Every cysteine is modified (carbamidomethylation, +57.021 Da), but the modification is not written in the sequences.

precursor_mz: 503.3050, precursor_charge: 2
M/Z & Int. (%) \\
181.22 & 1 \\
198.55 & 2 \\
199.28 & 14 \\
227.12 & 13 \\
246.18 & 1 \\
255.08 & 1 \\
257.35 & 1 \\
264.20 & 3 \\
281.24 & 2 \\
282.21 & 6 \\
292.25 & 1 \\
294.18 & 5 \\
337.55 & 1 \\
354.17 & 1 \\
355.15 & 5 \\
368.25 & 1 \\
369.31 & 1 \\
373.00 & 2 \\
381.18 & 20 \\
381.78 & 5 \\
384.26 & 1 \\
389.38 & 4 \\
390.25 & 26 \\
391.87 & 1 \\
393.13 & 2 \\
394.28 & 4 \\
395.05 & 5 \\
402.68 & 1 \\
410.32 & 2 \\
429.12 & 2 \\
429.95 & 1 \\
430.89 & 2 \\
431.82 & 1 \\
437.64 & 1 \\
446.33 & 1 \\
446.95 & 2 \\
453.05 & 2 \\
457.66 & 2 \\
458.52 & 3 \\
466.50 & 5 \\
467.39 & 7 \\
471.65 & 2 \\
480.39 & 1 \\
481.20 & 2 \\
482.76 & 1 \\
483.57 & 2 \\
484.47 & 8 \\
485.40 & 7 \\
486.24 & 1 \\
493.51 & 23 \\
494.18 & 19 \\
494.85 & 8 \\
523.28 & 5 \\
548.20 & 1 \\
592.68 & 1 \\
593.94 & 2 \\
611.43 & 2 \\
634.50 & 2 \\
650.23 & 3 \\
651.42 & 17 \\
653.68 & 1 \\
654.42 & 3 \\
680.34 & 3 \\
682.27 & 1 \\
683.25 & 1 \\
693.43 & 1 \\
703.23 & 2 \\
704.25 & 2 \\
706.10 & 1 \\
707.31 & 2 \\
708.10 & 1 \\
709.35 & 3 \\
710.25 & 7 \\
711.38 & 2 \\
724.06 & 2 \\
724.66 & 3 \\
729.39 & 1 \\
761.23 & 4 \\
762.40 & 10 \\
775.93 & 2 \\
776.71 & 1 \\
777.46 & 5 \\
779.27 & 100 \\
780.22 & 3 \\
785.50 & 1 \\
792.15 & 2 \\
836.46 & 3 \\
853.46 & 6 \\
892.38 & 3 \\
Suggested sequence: LIQQQLEK(+6), probability 0.99
PTMs: a heavy SILAC label on K8
Theoretical neutral mass: 1004.5962 Da
Mass error: -0.7 ppm
Intensity explained: 57%
Protein: Signal recognition particle receptor subunit beta (Srprb, P47758)
Protein's organism: Mus musculus
What each peak is: 282.21: y2+, 523.28: y4+, 651.42: y5+, 779.27: y6+, 390.25: y6++, 892.38: y7+, 227.12: b2+, 355.15: b3+, 611.43: b5+, 853.46: b7+, 264.20: y2-H2O+, 762.40: y6-NH3+, 381.18: y6-H2O++, 836.46: b7-NH3+, 199.28: a2+, 494.18: precursor-H2O++, 780.22: y6+ isotope

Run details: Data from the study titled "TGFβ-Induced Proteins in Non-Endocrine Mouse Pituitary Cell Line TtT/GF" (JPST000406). The material is from Mus musculus. Sample details: strain: TtT/GF; material: cultured cells; silac mix: vehicle (light) and SB431542 TGFβ receptor I inhibitor (heavy); fraction: fraction 10. Cleavage enzyme: trypsin. The experiment used LTQ Orbitrap as its mass spectrometer. Expect fragment mass errors of up to 0.5 m/z.